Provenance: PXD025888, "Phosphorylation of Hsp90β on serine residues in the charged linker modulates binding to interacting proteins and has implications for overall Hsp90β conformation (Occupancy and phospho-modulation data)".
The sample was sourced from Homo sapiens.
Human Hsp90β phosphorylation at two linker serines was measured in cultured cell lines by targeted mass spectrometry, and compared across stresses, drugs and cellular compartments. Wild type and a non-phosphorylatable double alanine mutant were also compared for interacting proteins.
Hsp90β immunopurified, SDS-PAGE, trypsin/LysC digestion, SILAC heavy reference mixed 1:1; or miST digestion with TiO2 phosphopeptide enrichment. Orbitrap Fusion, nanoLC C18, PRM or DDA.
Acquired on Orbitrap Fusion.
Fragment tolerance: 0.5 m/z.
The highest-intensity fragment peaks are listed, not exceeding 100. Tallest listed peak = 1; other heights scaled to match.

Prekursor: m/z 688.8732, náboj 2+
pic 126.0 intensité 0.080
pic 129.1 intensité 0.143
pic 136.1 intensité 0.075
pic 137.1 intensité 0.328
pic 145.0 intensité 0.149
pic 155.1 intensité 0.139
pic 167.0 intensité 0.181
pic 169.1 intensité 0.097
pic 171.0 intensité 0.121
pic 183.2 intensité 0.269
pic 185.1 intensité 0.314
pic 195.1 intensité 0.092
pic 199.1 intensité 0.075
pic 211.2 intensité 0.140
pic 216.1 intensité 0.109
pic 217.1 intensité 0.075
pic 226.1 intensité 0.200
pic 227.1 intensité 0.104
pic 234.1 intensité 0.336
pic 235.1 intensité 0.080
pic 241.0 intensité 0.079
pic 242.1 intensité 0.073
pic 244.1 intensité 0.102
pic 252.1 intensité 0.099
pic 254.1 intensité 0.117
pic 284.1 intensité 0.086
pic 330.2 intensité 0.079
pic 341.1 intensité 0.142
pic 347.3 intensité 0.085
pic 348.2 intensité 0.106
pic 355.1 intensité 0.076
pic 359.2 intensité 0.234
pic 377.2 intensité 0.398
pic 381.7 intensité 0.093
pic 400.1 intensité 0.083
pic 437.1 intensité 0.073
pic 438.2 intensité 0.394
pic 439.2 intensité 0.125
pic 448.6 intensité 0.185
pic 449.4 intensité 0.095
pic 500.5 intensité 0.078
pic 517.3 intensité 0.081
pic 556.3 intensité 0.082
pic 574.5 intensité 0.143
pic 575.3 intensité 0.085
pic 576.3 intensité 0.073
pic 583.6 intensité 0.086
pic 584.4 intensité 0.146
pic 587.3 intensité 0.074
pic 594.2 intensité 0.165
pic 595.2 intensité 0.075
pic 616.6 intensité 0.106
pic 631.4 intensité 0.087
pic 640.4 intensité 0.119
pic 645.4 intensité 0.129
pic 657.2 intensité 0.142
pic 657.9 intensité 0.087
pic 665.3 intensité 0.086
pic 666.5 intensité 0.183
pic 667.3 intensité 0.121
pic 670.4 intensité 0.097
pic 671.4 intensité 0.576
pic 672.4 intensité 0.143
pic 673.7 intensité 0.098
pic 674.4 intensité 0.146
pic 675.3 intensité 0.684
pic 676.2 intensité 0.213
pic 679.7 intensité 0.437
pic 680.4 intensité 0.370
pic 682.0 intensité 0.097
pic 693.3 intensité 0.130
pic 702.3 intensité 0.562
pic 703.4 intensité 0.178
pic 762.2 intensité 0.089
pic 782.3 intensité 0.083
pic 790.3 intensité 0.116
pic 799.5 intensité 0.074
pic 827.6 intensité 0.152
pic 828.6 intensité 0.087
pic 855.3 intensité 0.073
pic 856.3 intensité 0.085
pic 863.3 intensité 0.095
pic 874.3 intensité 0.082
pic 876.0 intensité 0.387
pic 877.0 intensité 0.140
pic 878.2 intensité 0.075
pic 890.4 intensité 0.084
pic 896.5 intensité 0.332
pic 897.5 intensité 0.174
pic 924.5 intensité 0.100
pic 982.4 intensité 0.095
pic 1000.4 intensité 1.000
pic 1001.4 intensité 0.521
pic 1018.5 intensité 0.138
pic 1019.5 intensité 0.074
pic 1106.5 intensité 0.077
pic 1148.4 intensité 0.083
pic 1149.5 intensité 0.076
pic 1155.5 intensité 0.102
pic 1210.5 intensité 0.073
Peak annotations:
185.1	y1
675.3	y6
790.3	y7
1000.4	y9
640.4	y11(2+)
211.2	b2
377.2	b3
587.3	b5
702.3	b6
890.4	b8
1018.5	b9
167.0	y1-18
254.1	y2-18
556.3	y5-18
183.2	a2
674.4	a6
359.2	b3-18 or y3
679.7	precursor-18(2+)
676.2	y6 isotope
703.4	b6 isotope
1001.4	y9 isotope
1019.5	b9 isotope
Rank 1: PLR[+10.0083]PLDTSQSSR[+10.0083], 0.99
PTMs: a heavy SILAC label on R3 and a heavy SILAC label on R12
Elemental formula: C44[13C]12H97N11[15N]8O20
Explained intensity: 38%
From protein: E3 ubiquitin-protein ligase CBL (CBL, P22681)
Taxon: Homo sapiens
Residues the ladder does not order: P4-L5, T7-S8